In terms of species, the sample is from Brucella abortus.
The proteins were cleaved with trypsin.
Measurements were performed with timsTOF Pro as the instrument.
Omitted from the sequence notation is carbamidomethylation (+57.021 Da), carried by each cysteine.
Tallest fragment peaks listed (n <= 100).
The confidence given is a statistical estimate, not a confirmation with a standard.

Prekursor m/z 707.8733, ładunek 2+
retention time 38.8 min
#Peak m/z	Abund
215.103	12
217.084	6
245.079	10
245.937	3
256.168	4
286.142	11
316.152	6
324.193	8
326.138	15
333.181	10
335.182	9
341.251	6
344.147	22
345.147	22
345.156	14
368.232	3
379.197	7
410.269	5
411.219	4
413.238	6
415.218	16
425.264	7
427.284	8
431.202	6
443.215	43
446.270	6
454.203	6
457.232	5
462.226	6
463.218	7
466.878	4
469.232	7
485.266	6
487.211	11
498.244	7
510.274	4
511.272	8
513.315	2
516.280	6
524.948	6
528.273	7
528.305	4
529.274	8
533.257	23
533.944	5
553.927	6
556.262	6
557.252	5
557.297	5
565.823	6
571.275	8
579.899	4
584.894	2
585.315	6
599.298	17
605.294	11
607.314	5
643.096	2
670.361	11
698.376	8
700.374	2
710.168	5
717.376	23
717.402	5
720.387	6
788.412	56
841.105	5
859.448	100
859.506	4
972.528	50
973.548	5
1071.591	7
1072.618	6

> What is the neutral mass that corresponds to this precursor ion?
1413.732 Da, the result of (m/z minus 1.00728) times 2.

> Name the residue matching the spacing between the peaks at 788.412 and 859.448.
The spacing of 71.036 matches alanine (A), whose residue mass is 71.037.

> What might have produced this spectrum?
1) VDEVIAALAAEGEK - 0.99

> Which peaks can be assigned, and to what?
* 215.103 = b2
* 217.084 = int. DE-CO
* 245.079 = int. DE
* 316.152 = a3
* 326.138 = b3-H2O
* 333.181 = y3
* 344.147 = b3
* 413.238 = int. EVIA
* 415.218 = a4
* 443.215 = b4
* 457.232 = int. DEVI
* 462.226 = y4
* 533.257 = y5
* 698.376 = b7
* 717.376 = y7
* 788.412 = y8
* 859.448 = y9
* 972.528 = y10
* 1071.591 = y11